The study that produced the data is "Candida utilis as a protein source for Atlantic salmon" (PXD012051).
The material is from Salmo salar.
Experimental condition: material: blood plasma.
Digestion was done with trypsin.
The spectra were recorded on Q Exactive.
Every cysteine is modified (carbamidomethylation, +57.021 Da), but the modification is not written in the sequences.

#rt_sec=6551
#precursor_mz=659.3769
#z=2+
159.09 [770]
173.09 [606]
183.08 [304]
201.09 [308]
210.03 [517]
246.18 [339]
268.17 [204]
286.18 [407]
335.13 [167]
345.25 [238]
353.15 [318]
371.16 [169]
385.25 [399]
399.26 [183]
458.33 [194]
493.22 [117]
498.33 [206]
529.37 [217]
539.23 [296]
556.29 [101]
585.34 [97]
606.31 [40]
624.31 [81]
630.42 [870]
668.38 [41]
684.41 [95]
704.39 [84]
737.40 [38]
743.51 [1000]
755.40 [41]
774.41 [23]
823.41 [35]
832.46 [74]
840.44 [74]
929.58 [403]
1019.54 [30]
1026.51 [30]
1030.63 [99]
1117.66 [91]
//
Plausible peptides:
1) EASTWLTALVVK, probability 0.99
Modifications: none | Elemental formula: C61H100N14O18 | Monoisotopic mass: 1316.7340 Da | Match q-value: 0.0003 | From protein: Complement C5 isoform X1 (c5, A0A1S3PRG9) | Location: 1089-1100 | Measured neutral mass: 1316.739 Da | Residues the ladder does not order: E1-A2, V11-K12
Assigned peaks: y2 +VK at 246.18 | y3 +V at 345.25 | y4 +L at 458.33 | y5 +A at 529.37 | y6 +T at 630.42 | y7 +L at 743.51 | y8 +W at 929.58 | y9 +T at 1030.63 | y10 +S at 1117.66 | b2 +EA at 201.09 | b2-18 at 183.08 | b4-18 at 371.16 | a2 at 173.09 | internal LTA-18 at 268.17 | internal LTA at 286.18 | internal TALV at 385.25 | internal LTAL at 399.26 | immonium W at 159.09